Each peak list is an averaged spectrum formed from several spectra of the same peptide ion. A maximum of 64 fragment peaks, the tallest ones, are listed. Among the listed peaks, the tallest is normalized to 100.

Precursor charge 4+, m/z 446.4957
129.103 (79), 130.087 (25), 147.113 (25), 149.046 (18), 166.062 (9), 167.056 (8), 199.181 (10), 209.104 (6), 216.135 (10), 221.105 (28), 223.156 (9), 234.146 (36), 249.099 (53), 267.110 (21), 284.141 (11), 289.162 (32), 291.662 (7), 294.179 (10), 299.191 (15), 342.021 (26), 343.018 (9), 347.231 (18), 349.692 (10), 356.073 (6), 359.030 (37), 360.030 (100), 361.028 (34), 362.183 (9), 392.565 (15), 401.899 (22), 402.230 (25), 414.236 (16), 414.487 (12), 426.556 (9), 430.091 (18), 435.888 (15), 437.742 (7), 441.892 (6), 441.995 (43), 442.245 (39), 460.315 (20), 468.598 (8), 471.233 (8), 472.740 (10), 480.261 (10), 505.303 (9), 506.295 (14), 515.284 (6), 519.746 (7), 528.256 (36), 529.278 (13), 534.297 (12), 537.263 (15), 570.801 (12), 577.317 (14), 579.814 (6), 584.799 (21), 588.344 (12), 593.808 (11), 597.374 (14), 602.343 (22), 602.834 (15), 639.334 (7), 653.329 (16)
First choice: EHLKAHGGENIHIISK
Assignment confidence: 0.99
Also possible: none found
Modifications: none
Elemental formula: C78H127N25O23
Explained intensity: 51%
From protein: Pyruvate kinase I (pykF, P0AD61)
Protein's organism: Escherichia coli
Order not shown by the fragments: K4-A5, G7-N10
Labelled peaks:
147.11  y1
234.15  y2
347.23  y3
460.32  y4
597.37  y5
299.19  y5 2+
534.30  y10 2+
602.83  y11 2+
468.60  y13 3+
506.30  y14 3+
414.24  y15 4+
267.11  b2
537.26  b10 2+
593.81  b11 2+
441.89  b12 3+
129.10  y1-H2O
130.09  y1-NH3
216.14  y2-H2O
249.10  b2-H2O
362.18  b3-H2O
349.69  b6-H2O 2+
471.23  b9-H2O 2+
528.26  b10-H2O 2+
584.80  b11-H2O 2+
653.33  b12-H2O 2+
442.00  parent-H2O 4+
442.25  parent-NH3 4+
209.10  int(AH)
414.49  y15 4+ 13C

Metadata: The sample was obtained from Escherichia coli. Note that fragmentation was by HCD.